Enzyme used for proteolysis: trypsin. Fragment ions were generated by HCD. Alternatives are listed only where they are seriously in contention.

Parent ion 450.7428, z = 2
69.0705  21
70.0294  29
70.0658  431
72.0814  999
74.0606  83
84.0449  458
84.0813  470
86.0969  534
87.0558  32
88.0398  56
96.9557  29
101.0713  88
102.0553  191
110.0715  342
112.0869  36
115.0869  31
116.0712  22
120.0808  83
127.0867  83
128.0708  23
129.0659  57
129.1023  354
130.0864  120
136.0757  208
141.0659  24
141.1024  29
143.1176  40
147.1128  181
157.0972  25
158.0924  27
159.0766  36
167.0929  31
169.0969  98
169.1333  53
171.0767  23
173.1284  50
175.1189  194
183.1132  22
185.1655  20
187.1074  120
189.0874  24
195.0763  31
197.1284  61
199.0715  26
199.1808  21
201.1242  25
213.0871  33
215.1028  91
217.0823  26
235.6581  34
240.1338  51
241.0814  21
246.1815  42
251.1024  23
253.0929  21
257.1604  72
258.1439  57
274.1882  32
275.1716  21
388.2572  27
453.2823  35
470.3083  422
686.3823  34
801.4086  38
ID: VDTDPVVR (prob. 0.98)
Modifications: none
Formula: C38H65N11O14
Monoisotopic mass: 899.4712 Da
Intensity explained: 38%
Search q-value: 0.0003
Measured neutral mass: 899.471 Da
Fragment matches: 70.07 = P immonium; 72.08 = V immonium; 74.06 = T immonium; 88.04 = D immonium; 112.09 = R-NH3 immonium; 158.09 = y_1-NH3; 175.12 = y_1; 187.11 = a_2; 215.10 = b_2; 235.66 = y_4^2; 257.16 = y_2-NH3; 274.19 = y_2; 453.28 = y_4-NH3; 470.31 = y_4; 686.38 = y_6; 801.41 = y_7